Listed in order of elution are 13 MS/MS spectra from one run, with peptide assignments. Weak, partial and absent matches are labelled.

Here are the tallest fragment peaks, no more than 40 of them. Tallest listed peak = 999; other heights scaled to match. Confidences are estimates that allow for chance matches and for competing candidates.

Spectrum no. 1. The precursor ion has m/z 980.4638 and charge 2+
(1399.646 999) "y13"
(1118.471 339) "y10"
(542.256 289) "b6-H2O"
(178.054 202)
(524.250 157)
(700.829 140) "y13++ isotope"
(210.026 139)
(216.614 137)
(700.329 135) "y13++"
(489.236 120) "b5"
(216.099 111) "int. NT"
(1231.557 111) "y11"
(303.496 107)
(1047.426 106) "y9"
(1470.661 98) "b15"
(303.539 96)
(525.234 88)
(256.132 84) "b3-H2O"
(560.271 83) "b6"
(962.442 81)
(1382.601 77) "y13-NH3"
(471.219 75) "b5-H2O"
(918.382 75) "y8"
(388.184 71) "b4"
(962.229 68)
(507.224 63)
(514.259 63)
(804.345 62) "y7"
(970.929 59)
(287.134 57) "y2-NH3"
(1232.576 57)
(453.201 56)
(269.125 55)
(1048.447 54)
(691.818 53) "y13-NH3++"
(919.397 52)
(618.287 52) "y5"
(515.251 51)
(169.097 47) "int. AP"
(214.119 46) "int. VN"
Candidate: SSVNTAPAIAENGEEGQER isolated at M+1
Certainty: 0.99
Monoisotopic mass: 1957.8977 Da
Backbone bonds with an ion: 10 of 18
Neutral mass: 1958.913 Da (M+1 peak)

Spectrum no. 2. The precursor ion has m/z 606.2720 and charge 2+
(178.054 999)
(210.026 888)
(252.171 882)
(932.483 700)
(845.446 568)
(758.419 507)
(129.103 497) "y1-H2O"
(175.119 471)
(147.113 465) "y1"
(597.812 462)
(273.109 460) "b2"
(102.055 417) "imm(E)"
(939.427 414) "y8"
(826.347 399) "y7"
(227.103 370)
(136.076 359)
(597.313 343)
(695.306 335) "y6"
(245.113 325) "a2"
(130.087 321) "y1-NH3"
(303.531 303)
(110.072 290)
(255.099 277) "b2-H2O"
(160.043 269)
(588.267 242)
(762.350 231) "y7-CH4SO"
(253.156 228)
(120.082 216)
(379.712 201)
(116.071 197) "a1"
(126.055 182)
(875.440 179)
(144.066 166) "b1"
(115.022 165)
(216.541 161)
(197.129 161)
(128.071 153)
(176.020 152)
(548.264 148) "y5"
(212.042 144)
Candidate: (ac)-TELMM(ox)NTGEK
Certainty: 0.70
Neutral mass: 1210.529 Da

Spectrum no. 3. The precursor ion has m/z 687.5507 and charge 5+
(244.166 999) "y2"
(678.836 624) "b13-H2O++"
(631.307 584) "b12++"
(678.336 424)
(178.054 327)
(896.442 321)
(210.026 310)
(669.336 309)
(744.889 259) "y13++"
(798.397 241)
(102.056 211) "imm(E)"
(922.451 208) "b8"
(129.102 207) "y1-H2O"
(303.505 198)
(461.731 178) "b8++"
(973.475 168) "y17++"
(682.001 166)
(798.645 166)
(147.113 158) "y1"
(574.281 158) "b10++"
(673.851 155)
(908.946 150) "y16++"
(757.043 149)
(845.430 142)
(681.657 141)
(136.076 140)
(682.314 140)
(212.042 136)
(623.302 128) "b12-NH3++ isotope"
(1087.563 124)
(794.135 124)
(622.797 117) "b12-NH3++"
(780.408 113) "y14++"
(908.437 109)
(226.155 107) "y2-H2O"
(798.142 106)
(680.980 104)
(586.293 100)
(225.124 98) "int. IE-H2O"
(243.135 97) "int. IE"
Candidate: HTRPSQTNPQGGIIEQEAPIHVSNVM(ox)HVDPK isolated at M+1
Certainty: 0.75
Competing matches: HTRPSQTNPQGGIIEQ(deam)EAPIHVSNVM(ox)HVDPK [0.05]
The extra dalton could be deamidation or an isotope peak.
Neutral mass: 3432.717 Da (M+1 peak)

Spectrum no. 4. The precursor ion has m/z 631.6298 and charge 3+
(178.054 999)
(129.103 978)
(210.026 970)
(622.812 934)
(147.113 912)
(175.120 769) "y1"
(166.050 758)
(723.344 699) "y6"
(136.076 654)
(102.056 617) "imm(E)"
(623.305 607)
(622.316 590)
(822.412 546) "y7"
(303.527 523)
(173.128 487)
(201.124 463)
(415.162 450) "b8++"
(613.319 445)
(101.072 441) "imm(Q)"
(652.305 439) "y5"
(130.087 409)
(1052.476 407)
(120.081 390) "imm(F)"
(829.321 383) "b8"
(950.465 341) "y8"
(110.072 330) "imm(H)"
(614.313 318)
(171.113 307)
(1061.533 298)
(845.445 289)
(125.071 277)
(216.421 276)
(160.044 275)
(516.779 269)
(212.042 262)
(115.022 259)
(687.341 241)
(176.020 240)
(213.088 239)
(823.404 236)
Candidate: GTHSPSM(ox)DIQVASNFER isolated at M+1
Certainty: 0.80
Competing matches: GTH(ox)SPSMDIQVASNFER isolated at M+1 [0.05]
The site of the modification is ambiguous.
Neutral mass: 1891.868 Da (M+1 peak)

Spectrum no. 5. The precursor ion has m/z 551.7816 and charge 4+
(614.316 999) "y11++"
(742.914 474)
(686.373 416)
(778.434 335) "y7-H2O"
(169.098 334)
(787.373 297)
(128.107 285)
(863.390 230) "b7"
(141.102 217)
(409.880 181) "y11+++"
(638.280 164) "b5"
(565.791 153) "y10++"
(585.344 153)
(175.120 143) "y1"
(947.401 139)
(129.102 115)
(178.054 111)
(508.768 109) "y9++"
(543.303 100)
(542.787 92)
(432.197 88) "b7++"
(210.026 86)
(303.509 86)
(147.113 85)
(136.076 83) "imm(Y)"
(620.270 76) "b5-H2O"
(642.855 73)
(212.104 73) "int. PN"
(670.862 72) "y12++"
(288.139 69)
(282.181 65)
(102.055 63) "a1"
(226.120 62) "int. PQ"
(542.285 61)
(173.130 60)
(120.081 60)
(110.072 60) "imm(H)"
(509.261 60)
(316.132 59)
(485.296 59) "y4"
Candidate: ELHEEPQIPNYGVPDRGPR isolated at M+1
Certainty: 0.90
Monoisotopic mass: 2202.0818 Da
Backbone bonds with an ion: 7 of 18
Neutral mass: 2203.097 Da (M+1 peak)

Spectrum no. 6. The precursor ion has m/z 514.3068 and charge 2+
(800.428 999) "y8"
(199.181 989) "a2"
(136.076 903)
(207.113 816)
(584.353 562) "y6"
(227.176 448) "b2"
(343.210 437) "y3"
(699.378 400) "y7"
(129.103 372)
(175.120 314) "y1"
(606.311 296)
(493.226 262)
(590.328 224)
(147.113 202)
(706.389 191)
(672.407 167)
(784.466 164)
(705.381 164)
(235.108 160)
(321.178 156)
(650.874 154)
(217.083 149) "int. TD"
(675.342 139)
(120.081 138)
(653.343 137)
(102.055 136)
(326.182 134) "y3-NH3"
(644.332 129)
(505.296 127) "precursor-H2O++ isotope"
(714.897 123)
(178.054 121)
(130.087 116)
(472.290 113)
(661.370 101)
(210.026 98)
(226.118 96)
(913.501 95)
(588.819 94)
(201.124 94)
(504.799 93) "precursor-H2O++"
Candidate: LLTDAGIPAR isolated at M+1
Certainty: 0.99
Monoisotopic mass: 1025.5869 Da
Backbone bonds with an ion: 5 of 9
Neutral mass: 1026.599 Da (M+1 peak)

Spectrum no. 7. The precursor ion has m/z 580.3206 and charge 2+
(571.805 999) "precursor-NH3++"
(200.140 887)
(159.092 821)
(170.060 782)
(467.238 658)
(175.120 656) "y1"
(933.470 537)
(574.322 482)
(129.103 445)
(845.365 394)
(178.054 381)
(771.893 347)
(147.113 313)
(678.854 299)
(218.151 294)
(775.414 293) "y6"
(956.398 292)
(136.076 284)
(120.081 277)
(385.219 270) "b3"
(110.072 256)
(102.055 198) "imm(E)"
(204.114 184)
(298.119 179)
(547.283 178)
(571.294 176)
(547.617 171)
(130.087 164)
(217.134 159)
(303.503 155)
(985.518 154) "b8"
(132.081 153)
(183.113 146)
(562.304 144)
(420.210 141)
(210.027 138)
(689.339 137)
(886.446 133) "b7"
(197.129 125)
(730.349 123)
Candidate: RIDIEC(cam)VVR
Certainty: 0.35
Neutral mass: 1158.627 Da

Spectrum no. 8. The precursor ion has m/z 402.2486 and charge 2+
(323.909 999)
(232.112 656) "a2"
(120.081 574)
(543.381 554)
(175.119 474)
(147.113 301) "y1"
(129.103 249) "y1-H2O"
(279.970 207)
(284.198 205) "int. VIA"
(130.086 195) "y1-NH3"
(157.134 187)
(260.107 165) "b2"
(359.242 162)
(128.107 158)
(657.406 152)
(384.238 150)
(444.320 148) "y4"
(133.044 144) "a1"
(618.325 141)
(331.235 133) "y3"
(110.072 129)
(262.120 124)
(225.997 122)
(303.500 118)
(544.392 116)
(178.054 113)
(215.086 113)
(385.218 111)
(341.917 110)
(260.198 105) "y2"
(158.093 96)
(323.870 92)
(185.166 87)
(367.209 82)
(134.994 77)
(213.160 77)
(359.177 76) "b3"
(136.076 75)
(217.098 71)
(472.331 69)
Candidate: C(cam)VVIAIK isolated at M+1
Certainty: 0.99
Monoisotopic mass: 801.4782 Da
Backbone bonds with an ion: 5 of 6
Neutral mass: 802.483 Da (M+1 peak)

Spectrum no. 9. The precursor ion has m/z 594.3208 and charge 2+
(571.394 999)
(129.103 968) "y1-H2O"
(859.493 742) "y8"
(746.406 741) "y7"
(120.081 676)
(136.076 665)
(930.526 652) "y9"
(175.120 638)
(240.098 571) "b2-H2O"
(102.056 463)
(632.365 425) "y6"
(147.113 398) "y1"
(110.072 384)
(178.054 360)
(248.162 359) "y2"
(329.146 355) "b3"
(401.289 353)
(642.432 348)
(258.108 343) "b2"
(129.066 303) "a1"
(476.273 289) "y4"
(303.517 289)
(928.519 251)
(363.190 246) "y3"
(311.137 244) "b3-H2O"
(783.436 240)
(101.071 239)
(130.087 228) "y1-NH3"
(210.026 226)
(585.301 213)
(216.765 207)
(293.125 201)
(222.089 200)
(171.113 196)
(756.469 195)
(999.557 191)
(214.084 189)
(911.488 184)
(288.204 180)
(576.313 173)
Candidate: (ac)-NTALNGVLDTK
Certainty: 0.85
Monoisotopic mass: 1186.6194 Da
Backbone bonds with an ion: 8 of 10
Neutral mass: 1186.627 Da

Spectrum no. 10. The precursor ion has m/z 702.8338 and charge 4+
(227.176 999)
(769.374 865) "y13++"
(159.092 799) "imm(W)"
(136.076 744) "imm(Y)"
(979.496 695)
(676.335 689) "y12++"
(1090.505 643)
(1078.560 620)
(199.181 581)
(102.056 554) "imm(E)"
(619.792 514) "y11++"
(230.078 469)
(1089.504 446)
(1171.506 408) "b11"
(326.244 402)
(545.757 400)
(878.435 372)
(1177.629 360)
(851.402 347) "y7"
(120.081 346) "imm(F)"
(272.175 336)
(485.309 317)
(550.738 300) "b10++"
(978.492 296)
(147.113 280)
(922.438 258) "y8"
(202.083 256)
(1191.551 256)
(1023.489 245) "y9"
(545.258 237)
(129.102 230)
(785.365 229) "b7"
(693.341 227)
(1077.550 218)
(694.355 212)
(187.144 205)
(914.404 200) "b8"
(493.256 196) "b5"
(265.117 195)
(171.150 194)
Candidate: AQGHVYEEEGAVWLNTTAFGDDKNR isolated at M+1
Certainty: 0.90
Monoisotopic mass: 2806.2947 Da
Backbone bonds with an ion: 11 of 24
Neutral mass: 2807.306 Da (M+1 peak)

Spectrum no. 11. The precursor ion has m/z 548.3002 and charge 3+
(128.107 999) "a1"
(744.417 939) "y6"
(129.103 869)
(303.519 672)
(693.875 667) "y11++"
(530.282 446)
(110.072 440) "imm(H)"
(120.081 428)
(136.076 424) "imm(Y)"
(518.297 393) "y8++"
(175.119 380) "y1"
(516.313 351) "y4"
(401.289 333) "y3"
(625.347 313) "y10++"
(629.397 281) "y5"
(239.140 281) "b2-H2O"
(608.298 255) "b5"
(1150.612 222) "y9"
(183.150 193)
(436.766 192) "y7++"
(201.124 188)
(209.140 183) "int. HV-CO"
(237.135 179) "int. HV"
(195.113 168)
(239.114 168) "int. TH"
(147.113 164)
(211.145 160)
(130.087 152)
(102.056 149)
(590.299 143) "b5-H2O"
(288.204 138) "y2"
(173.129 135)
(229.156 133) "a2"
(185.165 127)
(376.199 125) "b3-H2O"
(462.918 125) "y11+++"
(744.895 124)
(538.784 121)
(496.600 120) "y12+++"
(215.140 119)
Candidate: (ac)-ITHVDYKDLDLLR
Certainty: 0.80
Neutral mass: 1641.879 Da

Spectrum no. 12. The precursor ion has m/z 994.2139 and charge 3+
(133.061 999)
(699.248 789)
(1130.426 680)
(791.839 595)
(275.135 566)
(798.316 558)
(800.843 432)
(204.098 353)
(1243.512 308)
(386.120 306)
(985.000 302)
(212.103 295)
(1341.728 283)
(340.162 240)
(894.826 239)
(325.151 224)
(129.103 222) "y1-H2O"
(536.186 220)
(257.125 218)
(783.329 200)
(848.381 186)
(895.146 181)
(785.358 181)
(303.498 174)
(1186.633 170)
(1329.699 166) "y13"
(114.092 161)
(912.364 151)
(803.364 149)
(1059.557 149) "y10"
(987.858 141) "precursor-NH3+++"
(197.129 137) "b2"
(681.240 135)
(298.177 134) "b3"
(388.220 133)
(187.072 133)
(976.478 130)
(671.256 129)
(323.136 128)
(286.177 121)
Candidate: VPTPNVSVTDLVAEVKGNVTVDEVNAALK isolated at M+2
Certainty: 0.55
Neutral mass: 2979.620 Da (M+2 peak)

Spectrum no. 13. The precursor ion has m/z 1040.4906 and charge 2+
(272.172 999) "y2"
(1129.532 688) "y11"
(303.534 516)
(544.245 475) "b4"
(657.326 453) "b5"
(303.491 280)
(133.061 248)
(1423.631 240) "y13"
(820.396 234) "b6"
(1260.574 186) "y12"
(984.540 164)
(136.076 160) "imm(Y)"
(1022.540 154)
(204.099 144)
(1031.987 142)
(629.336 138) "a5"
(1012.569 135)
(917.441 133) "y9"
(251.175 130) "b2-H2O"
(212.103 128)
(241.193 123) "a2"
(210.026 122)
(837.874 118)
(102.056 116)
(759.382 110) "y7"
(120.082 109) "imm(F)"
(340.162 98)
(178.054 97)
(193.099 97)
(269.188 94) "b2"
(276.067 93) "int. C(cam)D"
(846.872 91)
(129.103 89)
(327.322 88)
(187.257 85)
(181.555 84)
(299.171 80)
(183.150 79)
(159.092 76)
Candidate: (ac)-LIC(cam)DIYMPDGTPFAGDPR
Certainty: 0.40
Neutral mass: 2078.967 Da

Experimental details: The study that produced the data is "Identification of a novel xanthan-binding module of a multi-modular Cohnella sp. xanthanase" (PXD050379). The sample was prepared from Cohnella sp. Sample details: strain: 56 VKM B-36720; genome: JAZDQE000000000; material: culture supernatant (secretome); extract: in-gel tryptic digest. Digested with trypsin. The spectra come from Q Exactive HF, and fragmentation was by HCD.